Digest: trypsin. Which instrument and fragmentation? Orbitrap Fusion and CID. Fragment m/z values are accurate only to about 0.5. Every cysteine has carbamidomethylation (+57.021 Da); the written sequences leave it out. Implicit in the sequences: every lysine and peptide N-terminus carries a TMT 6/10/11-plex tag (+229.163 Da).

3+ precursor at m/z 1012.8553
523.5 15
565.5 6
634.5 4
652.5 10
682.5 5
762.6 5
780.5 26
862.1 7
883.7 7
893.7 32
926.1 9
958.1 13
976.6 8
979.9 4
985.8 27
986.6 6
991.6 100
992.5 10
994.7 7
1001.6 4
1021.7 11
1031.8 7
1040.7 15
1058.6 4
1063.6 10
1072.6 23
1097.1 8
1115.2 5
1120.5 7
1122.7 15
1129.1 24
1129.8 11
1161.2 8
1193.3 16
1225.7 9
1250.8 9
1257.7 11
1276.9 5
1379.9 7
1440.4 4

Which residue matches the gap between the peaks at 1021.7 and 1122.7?
Difference 101.0, in line with threonine (T) (residue mass 101.0).

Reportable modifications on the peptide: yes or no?
Yes. Modification list: oxidation on M12.

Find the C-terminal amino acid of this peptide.
Residue: lysine (K).

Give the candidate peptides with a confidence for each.
  RIEGGSSNVFSM(+15.99)FEQTQIQEFK - confident

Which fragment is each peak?
523.5 [y2], 652.5 [y3], 780.5 [y4], 893.7 [y5], 1021.7 [y6], 1122.7 [y7], 1250.8 [y8], 1379.9 [y9], 1129.8 [b9], 565.5 [b9++], 1276.9 [b10], 682.5 [b11++], 958.1 [b15++], 1072.6 [b17++], 1129.1 [b18++], 1193.3 [b19++], 1257.7 [b20++], 634.5 [y3-H2O], 762.6 [y4-H2O], 1063.6 [b17-H2O++]

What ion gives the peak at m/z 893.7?
Ion: y5. m/z: 893.7. Corresponds to the last 5 residues (IQEFK), charge 1+.

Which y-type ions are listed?
y2, y3, y4, y5, y6, y7, y8 and y9.

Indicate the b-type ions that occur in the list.
b9, b10, b11, b15, b17, b18, b19 and b20.

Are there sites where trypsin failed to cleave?
1 missed, following R1.